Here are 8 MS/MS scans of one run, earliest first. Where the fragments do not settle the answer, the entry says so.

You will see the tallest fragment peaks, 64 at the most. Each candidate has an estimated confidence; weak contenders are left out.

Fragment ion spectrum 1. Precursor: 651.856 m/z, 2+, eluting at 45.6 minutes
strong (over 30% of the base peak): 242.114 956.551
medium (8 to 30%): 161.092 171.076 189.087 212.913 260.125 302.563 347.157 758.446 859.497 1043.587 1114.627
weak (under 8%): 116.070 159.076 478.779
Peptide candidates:
1. STASPTGAQITLR: 90%
Modifications: none; Formula: C54H95N17O20; Bonds covered: 5 of 12
Assignments:
internal AS: 159.08
a2: 161.09
b2-H2O: 171.08
b2: 189.09
b3-H2O: 242.11
b3: 260.13
b4: 347.16
y9++: 478.78
y7: 758.45
y8: 859.50
y9: 956.55
y10: 1043.59
y11: 1114.63

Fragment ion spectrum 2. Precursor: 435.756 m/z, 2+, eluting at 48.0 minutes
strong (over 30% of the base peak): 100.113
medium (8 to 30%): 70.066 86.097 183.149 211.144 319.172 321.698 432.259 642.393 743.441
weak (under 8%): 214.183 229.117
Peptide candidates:
1. IDPLISGR: 90%
Modifications: none; Formula: C38H67N11O12; Bonds covered: 3 of 7
Assignments:
imm. P: 70.07
imm. L/I: 86.10
b2: 229.12
y3: 319.17
y6++: 321.70
y4: 432.26
y6: 642.39

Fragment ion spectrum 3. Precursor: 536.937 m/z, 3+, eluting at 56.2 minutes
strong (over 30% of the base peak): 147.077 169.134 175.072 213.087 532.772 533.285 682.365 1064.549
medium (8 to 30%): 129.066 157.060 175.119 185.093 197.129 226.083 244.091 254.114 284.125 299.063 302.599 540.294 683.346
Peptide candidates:
1. SSSSPVPDAVAAHLDR: 90%
Modifications: none; Formula: C67H109N21O25; Bonds covered: 5 of 15
Assignments:
a2: 147.08
b2-H2O: 157.06
internal PV-CO: 169.13
b2: 175.07
y1: 175.12
internal SP: 185.09
internal PV: 197.13
internal PD: 213.09
b3-H2O: 244.09
internal PDA: 284.13
y4: 540.29
y6: 682.37
y10: 1064.55

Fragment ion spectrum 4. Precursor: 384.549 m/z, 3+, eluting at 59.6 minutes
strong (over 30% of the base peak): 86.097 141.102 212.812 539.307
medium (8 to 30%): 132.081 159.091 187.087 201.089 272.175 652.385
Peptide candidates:
1. LWEALGAHVR: 60%
2. something else: 40%
Assignments:
imm. L/I: 86.10
imm. W: 159.09
internal EA: 201.09
a2: 272.18
y5: 539.31
y6: 652.39

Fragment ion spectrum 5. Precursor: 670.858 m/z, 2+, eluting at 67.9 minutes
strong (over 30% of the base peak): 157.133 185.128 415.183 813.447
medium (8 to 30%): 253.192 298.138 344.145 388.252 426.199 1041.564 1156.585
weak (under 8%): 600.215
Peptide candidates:
1. AIDDLPAEQLAGK: 90%
Modifications: none; Formula: C58H97N15O21; Bonds covered: 5 of 12
Assignments:
a2: 157.13
b2: 185.13
internal PAE: 298.14
internal IDD: 344.15
y4: 388.25
b4: 415.18
internal PAEQ: 426.20
y8: 813.45
y10: 1041.56
y11: 1156.59

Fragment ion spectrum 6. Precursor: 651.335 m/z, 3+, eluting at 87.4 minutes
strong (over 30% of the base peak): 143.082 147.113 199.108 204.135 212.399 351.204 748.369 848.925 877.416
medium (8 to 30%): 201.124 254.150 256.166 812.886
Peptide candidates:
1. AALSAFEELRAEQNAFGK: 90%
Modifications: none; Formula: C86H134N24O28; Bonds covered: 5 of 17
Assignments:
b2: 143.08
y1: 147.11
internal LS: 201.12
y2: 204.14
b3: 256.17
y3: 351.20
y15++: 848.93

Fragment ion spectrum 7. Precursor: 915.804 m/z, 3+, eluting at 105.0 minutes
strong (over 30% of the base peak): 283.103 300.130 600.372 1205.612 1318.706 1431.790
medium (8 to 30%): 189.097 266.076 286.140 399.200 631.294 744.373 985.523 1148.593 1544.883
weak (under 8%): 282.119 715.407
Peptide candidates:
1. NGQVDAVTTDEAILIGYAAQDPDKLK: 90%
Modifications: none; Formula: C119H193N31O43; Bonds covered: 10 of 25
Assignments:
b3-H2O: 282.12
b3-NH3: 283.10
internal VDA: 286.14
b3: 300.13
b4: 399.20
y5: 600.37
y6: 715.41
y9: 985.52
y10: 1148.59
y11: 1205.61
y12: 1318.71
y13: 1431.79
y14: 1544.88

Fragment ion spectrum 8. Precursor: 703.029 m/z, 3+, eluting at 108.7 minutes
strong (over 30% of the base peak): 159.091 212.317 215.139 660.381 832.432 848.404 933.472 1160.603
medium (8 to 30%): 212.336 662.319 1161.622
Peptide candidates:
1. VRYENWVGGLTGDWLVSR: 90%
Modifications: none; Formula: C96H143N27O27; Bonds covered: 6 of 17
Assignments:
imm. W: 159.09
internal LT: 215.14
y5: 660.38
b5: 662.32
y7: 832.43
b6: 848.40
y8: 933.47
y11: 1160.60

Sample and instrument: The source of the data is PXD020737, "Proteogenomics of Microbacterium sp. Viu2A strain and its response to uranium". In terms of species, the sample is from Microbacterium sp. Shotgun proteomics of the bacterium Microbacterium sp. Viu2A exposed to 10 µM uranyl nitrate versus an unexposed control. Cells were sampled 30 min, 4 h and 24 h after exposure, and proteins were identified against a database derived from the strain's complete genome. Proteins separated briefly by SDS-PAGE, excised as polyacrylamide bands, trypsin-digested; peptides analysed by nanoLC-MS/MS on a Q Exactive HF with a 180-min gradient. Experimental condition: strain: Viu2A. Proteins were cut into peptides with trypsin. Instrument: Q Exactive HF.